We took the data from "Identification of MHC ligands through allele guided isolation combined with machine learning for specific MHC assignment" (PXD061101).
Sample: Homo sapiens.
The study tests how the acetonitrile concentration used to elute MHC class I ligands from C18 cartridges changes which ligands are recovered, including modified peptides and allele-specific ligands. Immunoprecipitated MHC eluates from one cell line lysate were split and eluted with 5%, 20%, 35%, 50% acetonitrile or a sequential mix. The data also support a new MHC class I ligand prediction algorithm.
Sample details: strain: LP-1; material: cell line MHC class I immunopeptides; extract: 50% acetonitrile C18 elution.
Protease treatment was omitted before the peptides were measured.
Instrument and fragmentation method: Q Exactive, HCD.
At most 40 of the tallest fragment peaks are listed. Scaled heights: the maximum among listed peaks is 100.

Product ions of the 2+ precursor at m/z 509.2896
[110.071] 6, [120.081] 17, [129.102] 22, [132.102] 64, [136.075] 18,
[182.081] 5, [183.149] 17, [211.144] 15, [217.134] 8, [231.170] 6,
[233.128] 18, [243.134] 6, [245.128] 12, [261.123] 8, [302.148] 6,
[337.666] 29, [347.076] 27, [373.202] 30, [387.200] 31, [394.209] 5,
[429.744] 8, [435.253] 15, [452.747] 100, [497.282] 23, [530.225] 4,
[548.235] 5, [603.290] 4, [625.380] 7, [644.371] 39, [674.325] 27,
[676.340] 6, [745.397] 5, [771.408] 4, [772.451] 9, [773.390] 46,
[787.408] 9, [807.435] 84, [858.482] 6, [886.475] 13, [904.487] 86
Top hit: IPYARDAVI
Assignment confidence: almost certain
Alternative assignments: none in contention
Modified residues: none | Elemental formula: C47H76N12O13 | Calculated monoisotopic mass: 1016.5655 Da | Error: -0.8 ppm | Matched intensity: 61% | Bonds covered: 5 of 8 | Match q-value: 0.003 | Organism: Homo sapiens
Identified fragments: y1 at 132.102 | imm. Y at 136.075 | a2 at 183.149 | b2 at 211.144 | y2 at 231.170 | internal PY-28 at 233.128 | internal PY at 261.123 | b7^2 at 394.209 | y8^2 at 452.747 | internal PYARD at 603.290 | y6 at 644.371 | internal PYARDA at 674.325 | b7 at 787.408 | y7 at 807.435 | a8 at 858.482 | b8 at 886.475 | y8 at 904.487